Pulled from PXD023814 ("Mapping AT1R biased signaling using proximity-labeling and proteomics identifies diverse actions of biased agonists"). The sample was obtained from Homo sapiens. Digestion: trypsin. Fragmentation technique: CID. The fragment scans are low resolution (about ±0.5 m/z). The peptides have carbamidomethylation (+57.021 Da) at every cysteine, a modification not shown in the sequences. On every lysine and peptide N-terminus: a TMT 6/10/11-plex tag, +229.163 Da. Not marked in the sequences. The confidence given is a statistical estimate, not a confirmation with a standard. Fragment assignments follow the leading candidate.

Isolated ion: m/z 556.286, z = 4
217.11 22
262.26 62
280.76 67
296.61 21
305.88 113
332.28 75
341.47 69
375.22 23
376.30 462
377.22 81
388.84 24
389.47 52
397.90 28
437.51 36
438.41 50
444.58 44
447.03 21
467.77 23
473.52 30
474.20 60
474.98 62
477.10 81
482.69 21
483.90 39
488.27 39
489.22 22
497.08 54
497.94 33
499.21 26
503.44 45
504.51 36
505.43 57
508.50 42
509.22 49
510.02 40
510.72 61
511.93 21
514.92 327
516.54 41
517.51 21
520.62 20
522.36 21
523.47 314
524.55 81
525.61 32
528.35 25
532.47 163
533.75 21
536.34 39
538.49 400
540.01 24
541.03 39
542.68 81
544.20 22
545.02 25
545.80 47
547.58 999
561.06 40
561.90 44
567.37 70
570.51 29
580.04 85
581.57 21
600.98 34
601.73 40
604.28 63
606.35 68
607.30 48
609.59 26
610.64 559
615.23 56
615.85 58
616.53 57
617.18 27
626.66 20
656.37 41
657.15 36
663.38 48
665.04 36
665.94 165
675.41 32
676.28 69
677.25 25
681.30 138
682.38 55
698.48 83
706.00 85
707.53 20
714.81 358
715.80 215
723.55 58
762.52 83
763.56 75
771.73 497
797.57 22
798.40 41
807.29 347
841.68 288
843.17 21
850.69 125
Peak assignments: 376.30 y1 | 523.47 y2 | 610.64 y3 | 305.88 y3++ | 681.30 y4 | 580.04 y8++ | 714.81 b11++ | 771.73 b12++ | 807.29 b13++ | 850.69 b14++ | 706.00 b11-H2O++ | 762.52 b12-H2O++ | 841.68 b14-H2O++ | 377.22 y1 M+1 | 524.55 y2 M+1 | 682.38 y4 M+1
Best match: ETTDTDTADQVIASFK with a sodium ion in place of a proton (+21.982 Da) (unlocalised)
Certainty: good
Measured neutral mass: 2221.115 Da